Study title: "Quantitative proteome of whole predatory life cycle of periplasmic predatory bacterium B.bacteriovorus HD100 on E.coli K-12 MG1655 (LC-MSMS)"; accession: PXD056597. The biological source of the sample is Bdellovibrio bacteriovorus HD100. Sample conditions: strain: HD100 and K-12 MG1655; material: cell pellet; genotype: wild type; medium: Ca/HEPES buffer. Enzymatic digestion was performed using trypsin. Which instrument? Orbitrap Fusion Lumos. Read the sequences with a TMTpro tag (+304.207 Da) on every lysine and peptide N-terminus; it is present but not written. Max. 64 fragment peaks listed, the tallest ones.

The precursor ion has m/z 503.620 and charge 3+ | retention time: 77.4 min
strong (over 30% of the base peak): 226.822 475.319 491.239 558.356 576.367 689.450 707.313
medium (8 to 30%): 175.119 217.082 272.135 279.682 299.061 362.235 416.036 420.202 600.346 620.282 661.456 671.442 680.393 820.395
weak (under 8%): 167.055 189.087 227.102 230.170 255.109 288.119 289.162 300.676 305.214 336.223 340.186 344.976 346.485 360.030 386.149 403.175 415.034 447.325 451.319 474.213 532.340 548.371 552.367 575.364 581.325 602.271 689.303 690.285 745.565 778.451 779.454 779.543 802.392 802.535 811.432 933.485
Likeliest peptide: GITLISEAMNR
Reliability: 0.99
Other contenders: none in contention
Modified residues: only the fixed ones
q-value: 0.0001
From protein: Methyl-accepting transducer domain-containing protein (B9G79_17005, A0A1Z3NCH8)
Protein positions: 419-429
Organism: Bdellovibrio bacteriovorus
Neutral mass: 1507.838 Da
Labelled peaks: y1 (175.12) | int(SE-CO) (189.09) | int(SE) (217.08) | y2-NH3 (272.14) | int(SEA) (288.12) | y2 (289.16) | cleaved tag (305.21) | b1 (362.24) | y3-NH3 (403.18) | y3 (420.20) | a2 (447.33) | y4-NH3 (474.21) | b2 (475.32) | y4 (491.24) | a3 (548.37) | b3-H2O (558.36) | b3 (576.37) | y5-H2O (602.27) | y5 (620.28) | a4 (661.46) | b4-H2O (671.44) | y6-H2O (689.30) | b4 (689.45) | y6-NH3 (690.29) | y6 (707.31) | y7-H2O (802.39) | b5 (802.54) | y7 (820.40) | y8 (933.49)